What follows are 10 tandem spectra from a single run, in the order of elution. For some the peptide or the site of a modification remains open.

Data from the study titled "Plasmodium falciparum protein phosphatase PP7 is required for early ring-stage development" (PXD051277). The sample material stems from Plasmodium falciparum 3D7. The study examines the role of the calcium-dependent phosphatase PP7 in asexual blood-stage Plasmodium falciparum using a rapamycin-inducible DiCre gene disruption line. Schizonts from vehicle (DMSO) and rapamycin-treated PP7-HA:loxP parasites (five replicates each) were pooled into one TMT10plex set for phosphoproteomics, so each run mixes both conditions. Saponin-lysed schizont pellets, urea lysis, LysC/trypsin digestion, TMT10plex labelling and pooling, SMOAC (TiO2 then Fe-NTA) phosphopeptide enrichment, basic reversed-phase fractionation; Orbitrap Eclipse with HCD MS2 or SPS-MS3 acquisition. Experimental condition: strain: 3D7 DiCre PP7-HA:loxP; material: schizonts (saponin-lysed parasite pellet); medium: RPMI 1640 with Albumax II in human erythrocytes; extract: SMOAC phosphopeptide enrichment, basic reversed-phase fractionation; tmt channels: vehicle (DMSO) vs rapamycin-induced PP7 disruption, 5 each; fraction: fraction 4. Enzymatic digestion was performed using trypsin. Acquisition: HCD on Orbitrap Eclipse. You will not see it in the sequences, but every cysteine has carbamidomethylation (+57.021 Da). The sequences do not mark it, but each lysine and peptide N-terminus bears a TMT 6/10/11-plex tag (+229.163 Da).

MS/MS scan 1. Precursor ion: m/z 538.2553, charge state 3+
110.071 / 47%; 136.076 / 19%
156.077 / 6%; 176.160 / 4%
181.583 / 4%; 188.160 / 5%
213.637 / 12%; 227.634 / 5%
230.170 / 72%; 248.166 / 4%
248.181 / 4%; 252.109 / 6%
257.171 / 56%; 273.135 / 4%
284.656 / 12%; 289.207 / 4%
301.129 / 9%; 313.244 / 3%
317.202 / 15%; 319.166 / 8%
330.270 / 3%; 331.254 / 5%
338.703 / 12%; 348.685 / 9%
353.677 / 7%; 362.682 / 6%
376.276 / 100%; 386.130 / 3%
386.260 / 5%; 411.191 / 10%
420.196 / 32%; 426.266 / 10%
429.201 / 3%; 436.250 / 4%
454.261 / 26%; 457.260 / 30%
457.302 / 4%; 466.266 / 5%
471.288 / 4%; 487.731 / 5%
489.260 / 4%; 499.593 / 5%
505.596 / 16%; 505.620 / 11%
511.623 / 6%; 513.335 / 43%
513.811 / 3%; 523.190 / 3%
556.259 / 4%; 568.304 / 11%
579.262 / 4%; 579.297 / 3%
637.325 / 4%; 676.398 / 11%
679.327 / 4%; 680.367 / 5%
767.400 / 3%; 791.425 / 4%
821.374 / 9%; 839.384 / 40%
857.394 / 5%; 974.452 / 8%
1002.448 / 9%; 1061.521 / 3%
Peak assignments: 376.276 y1+, 513.335 y2+, 257.171 y2++, 676.398 y3+, 338.703 y3++, 791.425 y4+, 317.202 b1+, 454.261 b2+, 227.634 b2++, 568.304 b3+, 284.656 b3++, 1061.521 y7-H3PO4+, 436.250 b2-H2O+, 637.325 b4-H3PO4+, 319.166 b4-H3PO4++, 362.682 b5-H3PO4++, 839.384 b6-H3PO4+, 420.196 b6-H3PO4++, 1002.448 b7-H3PO4+, 289.207 a1+, 426.266 a2+, 505.596 precursor-H3PO4+++, 252.109 internal-HN, 273.135 internal-YH-CO, 301.129 internal-YH, 110.071 imm. H, 136.076 imm. Y, 230.170 whole tag
Peptide matches:
1. SHNS[Phospho]SDYHK: 80%
2. SHNSS[Phospho]DYHK: 15%
Protein: Protein DOP1 homolog PFC0245c (PFC0245c, O97239)

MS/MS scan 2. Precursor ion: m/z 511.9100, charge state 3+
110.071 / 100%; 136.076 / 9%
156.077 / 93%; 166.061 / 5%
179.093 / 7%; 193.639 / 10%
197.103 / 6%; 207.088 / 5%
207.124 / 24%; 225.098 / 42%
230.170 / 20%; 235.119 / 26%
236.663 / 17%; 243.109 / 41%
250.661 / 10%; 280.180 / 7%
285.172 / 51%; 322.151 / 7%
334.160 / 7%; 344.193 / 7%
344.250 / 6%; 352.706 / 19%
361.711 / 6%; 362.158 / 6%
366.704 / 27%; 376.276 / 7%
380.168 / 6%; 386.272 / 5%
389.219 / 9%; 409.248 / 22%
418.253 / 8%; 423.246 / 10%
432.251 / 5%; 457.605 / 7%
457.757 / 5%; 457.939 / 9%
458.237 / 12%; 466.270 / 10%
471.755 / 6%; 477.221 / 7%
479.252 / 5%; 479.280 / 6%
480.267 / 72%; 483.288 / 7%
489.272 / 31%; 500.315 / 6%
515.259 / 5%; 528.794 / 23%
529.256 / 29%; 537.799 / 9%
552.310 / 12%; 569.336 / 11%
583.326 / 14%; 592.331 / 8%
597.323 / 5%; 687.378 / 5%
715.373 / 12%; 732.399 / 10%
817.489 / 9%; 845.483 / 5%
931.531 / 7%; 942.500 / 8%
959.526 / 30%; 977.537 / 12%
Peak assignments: 156.077 y1+, 243.109 y2+, 380.168 y3+, 477.221 y4+, 386.272 b1+, 193.639 b1++, 500.315 b2+, 250.661 b2++, 334.160 b3++, 529.256 b6++, 225.098 y2-H2O+, 362.158 y3-H2O+, 483.288 b2-NH3+, 569.336 b3-H3PO4+, 285.172 b3-H3PO4++, 732.399 b4-H3PO4+, 366.704 b4-H3PO4++, 845.483 b5-H3PO4+, 423.246 b5-H3PO4++, 959.526 b6-H3PO4+, 480.267 b6-H3PO4++, 528.794 b7-H3PO4++, 597.323 b8-H3PO4++, 479.252 precursor-H3PO4+++, 207.124 internal-PH-CO, 235.119 internal-PH, 322.151 internal-PHS, 110.071 imm. H, 136.076 imm. Y, 230.170 whole tag
Peptide matches:
1. RNS[Phospho]YINPHSH: 99%
Modified residues: phosphorylation on S3
Error: -0.4 ppm
Matched intensity: 69%
Protein: Pv-fam-g protein (PF3D7_1455300, Q8IKS5)

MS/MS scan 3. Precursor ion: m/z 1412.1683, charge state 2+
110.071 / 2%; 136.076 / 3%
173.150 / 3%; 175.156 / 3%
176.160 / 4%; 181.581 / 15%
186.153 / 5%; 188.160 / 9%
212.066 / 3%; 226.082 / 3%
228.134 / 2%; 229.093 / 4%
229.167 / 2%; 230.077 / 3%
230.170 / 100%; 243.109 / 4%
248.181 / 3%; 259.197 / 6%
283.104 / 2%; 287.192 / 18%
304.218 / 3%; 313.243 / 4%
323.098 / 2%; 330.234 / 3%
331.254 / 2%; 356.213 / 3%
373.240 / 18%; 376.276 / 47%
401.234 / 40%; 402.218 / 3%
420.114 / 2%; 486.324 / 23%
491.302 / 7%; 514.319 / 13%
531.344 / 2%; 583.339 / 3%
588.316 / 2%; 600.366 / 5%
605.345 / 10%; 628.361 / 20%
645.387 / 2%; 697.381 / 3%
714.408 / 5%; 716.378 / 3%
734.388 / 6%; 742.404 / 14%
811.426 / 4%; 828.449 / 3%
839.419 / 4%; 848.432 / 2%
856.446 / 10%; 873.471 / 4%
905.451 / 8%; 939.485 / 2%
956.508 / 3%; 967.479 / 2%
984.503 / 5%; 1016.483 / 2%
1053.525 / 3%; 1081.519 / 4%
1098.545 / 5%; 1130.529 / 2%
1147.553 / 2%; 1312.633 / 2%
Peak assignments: 376.276 y1+, 491.302 y2+, 605.345 y3+, 734.388 y4+, 848.432 y5+, 905.451 y6+, 1147.553 y8+, 287.192 b1+, 401.234 b2+, 514.319 b3+, 628.361 b4+, 742.404 b5+, 856.446 b6+, 984.503 b7+, 1098.545 b8+, 1312.633 b10+, 588.316 y3-NH3+, 716.378 y4-H2O+, 1016.483 y7-NH3+, 1130.529 y8-NH3+, 839.419 b6-NH3+, 967.479 b7-NH3+, 1081.519 b8-NH3+, 259.197 a1+, 373.240 a2+, 486.324 a3+, 600.366 a4+, 714.408 a5+, 828.449 a6+, 956.508 a7+, 228.134 internal-NL, 229.093 internal-NN, 230.077 internal-DN, 243.109 internal-NQ, 136.076 imm. Y, 230.170 whole tag
Peptide matches:
1. GNLNNNQNVDNSYNQGNENDK: 99%
Modified residues: only the fixed ones
Error: -0.0 ppm
Matched intensity: 80%
Protein: Rhoptry neck protein 2 (PF3D7_1452000, Q8IKV6)

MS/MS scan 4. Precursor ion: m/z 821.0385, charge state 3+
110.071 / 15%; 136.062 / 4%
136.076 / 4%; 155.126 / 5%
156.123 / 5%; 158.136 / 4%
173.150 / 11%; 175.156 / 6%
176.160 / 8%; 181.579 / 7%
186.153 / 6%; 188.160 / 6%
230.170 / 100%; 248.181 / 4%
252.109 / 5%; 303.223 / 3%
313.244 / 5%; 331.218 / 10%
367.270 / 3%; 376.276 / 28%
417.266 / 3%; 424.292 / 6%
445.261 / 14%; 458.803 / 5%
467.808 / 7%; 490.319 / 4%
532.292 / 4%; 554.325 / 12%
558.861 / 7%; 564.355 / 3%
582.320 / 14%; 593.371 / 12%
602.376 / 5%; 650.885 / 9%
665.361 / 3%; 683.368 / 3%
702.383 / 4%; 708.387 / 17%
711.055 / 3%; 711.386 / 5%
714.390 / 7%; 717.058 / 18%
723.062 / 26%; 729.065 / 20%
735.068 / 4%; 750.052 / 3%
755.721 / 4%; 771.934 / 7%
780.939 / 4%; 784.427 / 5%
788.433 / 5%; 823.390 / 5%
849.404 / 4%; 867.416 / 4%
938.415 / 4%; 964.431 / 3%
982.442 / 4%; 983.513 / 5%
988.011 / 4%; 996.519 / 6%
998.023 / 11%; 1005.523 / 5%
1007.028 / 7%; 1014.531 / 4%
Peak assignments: 376.276 y1+, 367.270 y2++, 424.292 y3++, 331.218 b1+, 445.261 b2+, 582.320 b3+, 683.368 b4+, 458.803 y4-H3PO4++, 558.861 y6-H3PO4++, 665.361 b4-H2O+, 867.416 b6-H3PO4+, 982.442 b7-H3PO4+, 303.223 a1+, 417.266 a2+, 554.325 a3+, 110.071 imm. H, 230.170 whole tag
Peptide matches:
1. TNHTS[Phospho]DDS[Phospho]SIS[Phospho]NKK: 60%
2. TNHTS[Phospho]DDS[Phospho]S[Phospho]ISNKK: 25%
3. TNHTS[Phospho]DDSS[Phospho]IS[Phospho]NKK: 5%
Protein: Uncharacterized protein (PF3D7_0418300, Q8I1Q4)

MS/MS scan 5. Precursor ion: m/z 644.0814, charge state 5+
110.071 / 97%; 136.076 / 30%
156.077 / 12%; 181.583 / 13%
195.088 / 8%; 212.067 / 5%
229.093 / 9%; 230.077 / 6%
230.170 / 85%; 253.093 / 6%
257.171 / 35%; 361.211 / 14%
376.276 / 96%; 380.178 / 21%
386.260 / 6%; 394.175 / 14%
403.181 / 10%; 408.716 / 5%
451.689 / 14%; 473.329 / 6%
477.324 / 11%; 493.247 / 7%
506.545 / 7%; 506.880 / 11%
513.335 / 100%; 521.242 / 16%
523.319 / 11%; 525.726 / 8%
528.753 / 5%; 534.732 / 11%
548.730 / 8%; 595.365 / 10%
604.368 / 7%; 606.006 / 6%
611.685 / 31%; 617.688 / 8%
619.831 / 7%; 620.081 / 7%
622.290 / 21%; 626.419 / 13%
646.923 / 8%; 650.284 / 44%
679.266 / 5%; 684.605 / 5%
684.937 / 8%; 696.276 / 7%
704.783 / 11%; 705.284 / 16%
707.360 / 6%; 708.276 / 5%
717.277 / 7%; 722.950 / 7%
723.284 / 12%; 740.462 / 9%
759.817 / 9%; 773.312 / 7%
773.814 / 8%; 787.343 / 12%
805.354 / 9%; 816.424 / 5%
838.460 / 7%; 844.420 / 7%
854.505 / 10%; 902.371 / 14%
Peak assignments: 376.276 y1+, 513.335 y2+, 257.171 y2++, 626.419 y3+, 740.462 y4+, 854.505 y5+, 361.211 b1+, 521.242 b2+, 650.284 b3+, 787.343 b4+, 394.175 b4++, 902.371 b5+, 451.689 b5++, 548.730 b7++, 704.783 b10-H3PO4++, 773.312 b11-H3PO4++, 493.247 a2+, 622.290 a3+, 195.088 internal-GH, 229.093 internal-NN, 230.077 internal-ND, 253.093 internal-HN[Deamidated], 110.071 imm. H, 136.076 imm. Y, 230.170 whole tag, 705.284 b10-H3PO4++ isotope, 773.814 b11-H3PO4++ isotope
Peptide matches:
1. MCEHN[Deamidated]GHQS[Phospho]DHYNDNNVNNIHK: 90%
Modified residues: deamidation on N5 and phosphorylation on S9
Error: +0.1 ppm
Matched intensity: 68%
Protein: Trs120/TRAPPC9 first Ig-like domain-containing protein (PF3D7_0719900, Q8IBQ3)

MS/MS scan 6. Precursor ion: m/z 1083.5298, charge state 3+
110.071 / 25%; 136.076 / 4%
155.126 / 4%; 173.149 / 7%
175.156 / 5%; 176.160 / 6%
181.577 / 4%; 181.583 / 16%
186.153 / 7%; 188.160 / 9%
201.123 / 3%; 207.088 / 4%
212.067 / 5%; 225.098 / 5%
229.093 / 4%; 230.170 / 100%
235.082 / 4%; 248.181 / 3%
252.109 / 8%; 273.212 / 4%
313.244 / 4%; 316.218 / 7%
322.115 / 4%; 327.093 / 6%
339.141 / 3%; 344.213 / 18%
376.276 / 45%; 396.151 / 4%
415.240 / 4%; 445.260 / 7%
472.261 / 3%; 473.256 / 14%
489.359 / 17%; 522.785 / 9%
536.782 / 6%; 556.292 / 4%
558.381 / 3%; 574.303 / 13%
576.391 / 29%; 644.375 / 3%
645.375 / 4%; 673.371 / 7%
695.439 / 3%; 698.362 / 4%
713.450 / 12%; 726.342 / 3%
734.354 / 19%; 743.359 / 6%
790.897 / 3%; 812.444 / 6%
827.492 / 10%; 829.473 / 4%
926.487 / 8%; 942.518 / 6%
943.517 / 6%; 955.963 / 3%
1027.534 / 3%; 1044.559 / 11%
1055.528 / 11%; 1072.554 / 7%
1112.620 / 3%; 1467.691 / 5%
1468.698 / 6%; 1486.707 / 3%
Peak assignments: 376.276 y1+, 489.359 y2+, 576.391 y3+, 713.450 y4+, 827.492 y5+, 942.518 y6+, 1112.620 y8+, 344.213 b1+, 473.256 b2+, 574.303 b3+, 673.371 b4+, 829.473 b5+, 415.240 b5++, 943.517 b6+, 472.261 b6++, 1072.554 b7+, 536.782 b7++, 558.381 y3-H2O+, 695.439 y4-H2O+, 556.292 b3-H2O+, 812.444 b5-NH3+, 926.487 b6-NH3+, 1055.528 b7-NH3+, 1467.691 b11-H3PO4+, 734.354 b11-H3PO4++, 790.897 b12-H3PO4++, 316.218 a1+, 445.260 a2+, 645.375 a4+, 1044.559 a7+, 201.123 internal-TV, 207.088 internal-HS-H2O, 225.098 internal-HS, 229.093 internal-NN, 252.109 internal-NH, 339.141 internal-NHS, 110.071 imm. H, 230.170 whole tag, 1468.698 b11-H3PO4+ isotope
Peptide matches:
1. NETVRNEPS[Phospho]NDITNNQGIDNHSLK via the M+1 peak: 95%
Modified residues: phosphorylation on S9
Matched intensity: 78%
Protein: Ribonuclease, putative (PF3D7_0615400, C6KSZ5)

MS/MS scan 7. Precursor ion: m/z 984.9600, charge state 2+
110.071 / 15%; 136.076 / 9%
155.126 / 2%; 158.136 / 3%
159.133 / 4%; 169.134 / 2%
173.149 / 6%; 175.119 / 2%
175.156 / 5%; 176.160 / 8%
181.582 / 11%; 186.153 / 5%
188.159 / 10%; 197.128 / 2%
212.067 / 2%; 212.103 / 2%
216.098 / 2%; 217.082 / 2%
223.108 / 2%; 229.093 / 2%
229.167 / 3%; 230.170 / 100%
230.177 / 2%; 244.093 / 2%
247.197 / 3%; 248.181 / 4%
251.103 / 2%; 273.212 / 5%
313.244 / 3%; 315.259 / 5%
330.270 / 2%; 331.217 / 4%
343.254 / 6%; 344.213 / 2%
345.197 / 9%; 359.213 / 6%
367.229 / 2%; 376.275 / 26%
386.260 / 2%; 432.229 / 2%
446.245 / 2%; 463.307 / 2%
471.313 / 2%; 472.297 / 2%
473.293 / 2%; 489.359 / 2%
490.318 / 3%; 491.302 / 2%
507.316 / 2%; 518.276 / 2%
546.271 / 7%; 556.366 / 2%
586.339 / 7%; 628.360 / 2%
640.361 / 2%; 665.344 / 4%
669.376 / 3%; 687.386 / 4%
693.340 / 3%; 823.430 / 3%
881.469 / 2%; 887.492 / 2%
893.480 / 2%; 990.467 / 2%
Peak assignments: 376.275 y1+, 490.318 y2+, 881.469 y5+, 345.197 b1+, 432.229 b2+, 546.271 b3+, 693.340 b4+, 473.293 y2-NH3+, 990.467 b7-H3PO4+, 518.276 a3+, 665.344 a4+, 136.076 imm. Y, 230.170 whole tag
Peptide matches:
1. DSNFIS[Phospho]N[Deamidated]NNYNK: 90%
Modified residues: phosphorylation on S6 and deamidation on N7
Error: +1.1 ppm
Matched intensity: 49%
Protein: PH domain-containing protein (PF3D7_1141300, Q8IHV2)

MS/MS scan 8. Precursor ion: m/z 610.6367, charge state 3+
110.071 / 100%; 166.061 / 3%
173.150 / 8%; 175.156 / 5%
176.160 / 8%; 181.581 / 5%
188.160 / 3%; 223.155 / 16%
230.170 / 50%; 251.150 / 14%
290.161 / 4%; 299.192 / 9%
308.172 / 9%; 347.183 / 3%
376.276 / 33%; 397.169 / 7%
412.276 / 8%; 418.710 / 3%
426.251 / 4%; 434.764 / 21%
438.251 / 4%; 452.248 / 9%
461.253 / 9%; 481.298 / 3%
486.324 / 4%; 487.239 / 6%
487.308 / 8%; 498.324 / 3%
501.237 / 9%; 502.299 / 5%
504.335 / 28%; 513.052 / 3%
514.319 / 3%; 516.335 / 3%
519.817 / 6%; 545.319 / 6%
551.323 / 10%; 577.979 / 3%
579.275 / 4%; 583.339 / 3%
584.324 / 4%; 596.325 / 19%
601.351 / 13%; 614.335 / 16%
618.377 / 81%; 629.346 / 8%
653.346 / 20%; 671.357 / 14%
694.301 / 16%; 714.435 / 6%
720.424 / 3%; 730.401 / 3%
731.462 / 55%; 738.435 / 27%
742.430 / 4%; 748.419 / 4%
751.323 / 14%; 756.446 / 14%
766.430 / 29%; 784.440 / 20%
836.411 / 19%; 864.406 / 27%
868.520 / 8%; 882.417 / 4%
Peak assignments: 376.276 y1+, 504.335 y2+, 618.377 y3+, 731.462 y4+, 868.520 y5+, 434.764 y5++, 519.817 y7++, 397.169 b1+, 486.324 y2-H2O+, 487.308 y2-NH3+, 601.351 y3-NH3+, 714.435 y4-NH3+, 426.251 y5-NH3++, 412.276 b2-H3PO4+, 579.275 b3-H3PO4+, 694.301 b4-H3PO4+, 751.323 b5-H3PO4+, 864.406 b6-H3PO4+, 501.237 b7-H3PO4++, 577.979 precursor-H3PO4+++, 223.155 internal-IH-CO, 251.150 internal-IH, 308.172 internal-GIH, 110.071 imm. H, 230.170 whole tag
Peptide matches:
1. S[Phospho]LS[Phospho]N[Deamidated]GIHLNQK: 90%
Modified residues: phosphorylation on S1, phosphorylation on S3 and deamidation on N4
Error: -0.5 ppm
Matched intensity: 62%
Protein: Uncharacterized protein (PF3D7_0108300, Q8I259)

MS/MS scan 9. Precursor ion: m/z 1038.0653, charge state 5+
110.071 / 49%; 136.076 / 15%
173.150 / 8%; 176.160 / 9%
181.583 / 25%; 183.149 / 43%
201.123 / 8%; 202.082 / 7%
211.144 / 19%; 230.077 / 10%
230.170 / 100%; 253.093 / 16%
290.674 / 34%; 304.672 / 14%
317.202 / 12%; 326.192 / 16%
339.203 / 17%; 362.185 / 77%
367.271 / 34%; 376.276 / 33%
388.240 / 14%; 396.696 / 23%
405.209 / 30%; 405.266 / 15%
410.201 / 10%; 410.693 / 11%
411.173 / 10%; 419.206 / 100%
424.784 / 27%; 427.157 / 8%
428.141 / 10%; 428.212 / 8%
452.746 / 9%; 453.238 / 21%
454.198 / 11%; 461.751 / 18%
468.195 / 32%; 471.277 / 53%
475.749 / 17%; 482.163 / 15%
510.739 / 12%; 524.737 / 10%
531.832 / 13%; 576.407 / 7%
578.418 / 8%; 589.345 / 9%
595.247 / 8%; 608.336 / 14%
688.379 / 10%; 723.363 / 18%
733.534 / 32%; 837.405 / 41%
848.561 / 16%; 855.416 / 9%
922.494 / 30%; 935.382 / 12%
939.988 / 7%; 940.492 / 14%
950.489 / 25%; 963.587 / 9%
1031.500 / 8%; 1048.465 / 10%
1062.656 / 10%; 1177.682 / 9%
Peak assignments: 376.276 y1+, 733.534 y2+, 367.271 y2++, 848.561 y3+, 424.784 y3++, 963.587 y4+, 1062.656 y5+, 531.832 y5++, 1177.682 y6+, 589.345 y6++, 317.202 b1+, 388.240 b2+, 411.173 b5++, 935.382 b6+, 468.195 b6++, 1048.465 b7+, 524.737 b7++, 471.277 b3-H3PO4+, 608.336 b4-H3PO4+, 304.672 b4-H3PO4++, 723.363 b5-H3PO4+, 362.185 b5-H3PO4++, 837.405 b6-H3PO4+, 419.206 b6-H3PO4++, 950.489 b7-H3PO4+, 475.749 b7-H3PO4++, 183.149 internal-IP-CO, 202.082 internal-SN, 211.144 internal-IP, 230.077 internal-DN, 253.093 internal-HD, 339.203 internal-PIQ, 482.163 internal-HDND, 110.071 imm. H, 136.076 imm. Y, 230.170 whole tag
Peptide matches:
1. SAT[Phospho]HDNIPIQSNDQENYDIDDDIHDNDINDM[Oxidation]DDVDDKK via the M+1 peak: 75%

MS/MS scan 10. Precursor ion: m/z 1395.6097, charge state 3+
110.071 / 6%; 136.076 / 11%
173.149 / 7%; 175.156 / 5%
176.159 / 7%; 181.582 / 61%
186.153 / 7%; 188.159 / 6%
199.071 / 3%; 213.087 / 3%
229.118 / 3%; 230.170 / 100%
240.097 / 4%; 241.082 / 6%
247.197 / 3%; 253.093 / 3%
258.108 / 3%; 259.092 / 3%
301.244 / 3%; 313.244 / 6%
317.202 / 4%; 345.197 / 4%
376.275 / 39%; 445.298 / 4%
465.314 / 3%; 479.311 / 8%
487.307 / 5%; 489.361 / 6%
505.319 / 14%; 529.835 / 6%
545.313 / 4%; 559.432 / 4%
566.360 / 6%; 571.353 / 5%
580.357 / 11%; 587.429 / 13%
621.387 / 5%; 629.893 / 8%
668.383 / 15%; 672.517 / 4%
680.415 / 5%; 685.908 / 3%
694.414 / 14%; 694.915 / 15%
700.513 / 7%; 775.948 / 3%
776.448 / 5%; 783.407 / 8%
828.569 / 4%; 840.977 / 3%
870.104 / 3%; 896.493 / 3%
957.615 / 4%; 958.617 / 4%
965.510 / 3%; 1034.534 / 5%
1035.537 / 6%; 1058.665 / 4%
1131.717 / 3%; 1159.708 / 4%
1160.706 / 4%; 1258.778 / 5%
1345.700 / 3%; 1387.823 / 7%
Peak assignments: 376.275 y1+, 505.319 y2+, 668.383 y3+, 783.407 y4+, 896.493 y5+, 587.429 b1+, 700.513 b2+, 828.569 b3+, 957.615 b4+, 479.311 b4++, 1058.665 b5+, 529.835 b5++, 1159.708 b6+, 580.357 b6++, 1258.778 b7+, 629.893 b7++, 1387.823 b8+, 694.414 b8++, 775.948 b9++, 487.307 y2-H2O+, 965.510 y6-H3PO4+, 571.353 b6-H2O++, 559.432 a1+, 672.517 a2+, 1131.717 a6+, 229.118 internal-VE, 240.097 internal-QE-H2O, 258.108 internal-QE, 136.076 imm. Y, 230.170 whole tag, 694.915 b8++ isotope, 776.448 b9++ isotope, 958.617 b4+ isotope, 1160.706 b6+ isotope
Peptide matches:
1. KLQETTVEYQEVNDS[Phospho]EDLT[Phospho]NS[Phospho]S[Phospho]LDYEK: 70%